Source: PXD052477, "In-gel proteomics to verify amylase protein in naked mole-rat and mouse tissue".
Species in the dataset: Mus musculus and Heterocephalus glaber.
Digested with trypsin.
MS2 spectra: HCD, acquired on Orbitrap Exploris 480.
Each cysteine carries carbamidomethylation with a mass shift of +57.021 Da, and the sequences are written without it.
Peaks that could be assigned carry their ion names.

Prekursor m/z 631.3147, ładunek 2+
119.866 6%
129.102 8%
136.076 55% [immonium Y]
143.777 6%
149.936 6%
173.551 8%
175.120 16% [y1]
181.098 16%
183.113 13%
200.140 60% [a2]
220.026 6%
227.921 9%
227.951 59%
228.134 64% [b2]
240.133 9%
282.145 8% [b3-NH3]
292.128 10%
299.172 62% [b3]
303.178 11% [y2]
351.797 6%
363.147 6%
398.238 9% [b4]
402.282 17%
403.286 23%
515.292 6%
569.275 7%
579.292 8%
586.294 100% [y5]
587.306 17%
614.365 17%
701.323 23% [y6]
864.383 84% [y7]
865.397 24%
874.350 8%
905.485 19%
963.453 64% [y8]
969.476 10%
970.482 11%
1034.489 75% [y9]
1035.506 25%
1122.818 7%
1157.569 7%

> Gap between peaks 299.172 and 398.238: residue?
Taking the difference yields 99.066, in agreement with valine (V), residue mass 99.068.

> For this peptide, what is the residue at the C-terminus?
That is arginine (R).

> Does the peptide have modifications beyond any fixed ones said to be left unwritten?
None to report.

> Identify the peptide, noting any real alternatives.
  NLAVYDGPEQR - 0.99

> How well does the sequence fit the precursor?
The calculated m/z comes out at 631.3122, for an error of +3.9 ppm.

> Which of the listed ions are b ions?
b2, b3 and b4.

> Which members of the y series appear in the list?
y1, y2, y5, y6, y7, y8 and y9.

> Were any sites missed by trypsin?
None.